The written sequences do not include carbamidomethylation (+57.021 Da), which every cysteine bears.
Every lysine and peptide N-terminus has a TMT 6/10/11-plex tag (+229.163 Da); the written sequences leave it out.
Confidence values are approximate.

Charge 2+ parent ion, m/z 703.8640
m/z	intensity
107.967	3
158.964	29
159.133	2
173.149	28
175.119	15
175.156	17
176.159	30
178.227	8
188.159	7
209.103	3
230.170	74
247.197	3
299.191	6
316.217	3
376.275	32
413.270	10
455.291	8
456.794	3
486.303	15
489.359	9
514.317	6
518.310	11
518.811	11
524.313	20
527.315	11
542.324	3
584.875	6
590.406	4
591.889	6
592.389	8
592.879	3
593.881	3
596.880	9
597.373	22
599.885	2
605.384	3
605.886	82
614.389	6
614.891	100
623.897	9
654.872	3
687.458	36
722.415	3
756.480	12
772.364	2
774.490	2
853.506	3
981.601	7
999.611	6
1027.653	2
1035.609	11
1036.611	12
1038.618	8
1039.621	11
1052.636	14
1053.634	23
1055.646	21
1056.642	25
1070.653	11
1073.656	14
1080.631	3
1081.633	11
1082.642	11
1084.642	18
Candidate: S(ph)RS(ph)PTIK
How sure: high
Competing matches: none
Bonds covered: 4 of 6
Peak identities: 230.170 [intact tag]; 376.275 [y1]; 455.291 [b2-H3PO4]; 456.794 [y6-H3PO4++]; 489.359 [y2]; 590.406 [y3]; 654.872 [p-H3PO4++]; 687.458 [y4]; 756.480 [y5-H3PO4]

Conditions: Organism: Homo sapiens. Recorded for this sample: material: EBV-immortalized B cells (peripheral blood and tumor-associated); extract: TiO2 phosphopeptide enrichment; fraction: 9. Digested with trypsin. Recorded with HCD fragmentation (instrument: Orbitrap Fusion Lumos).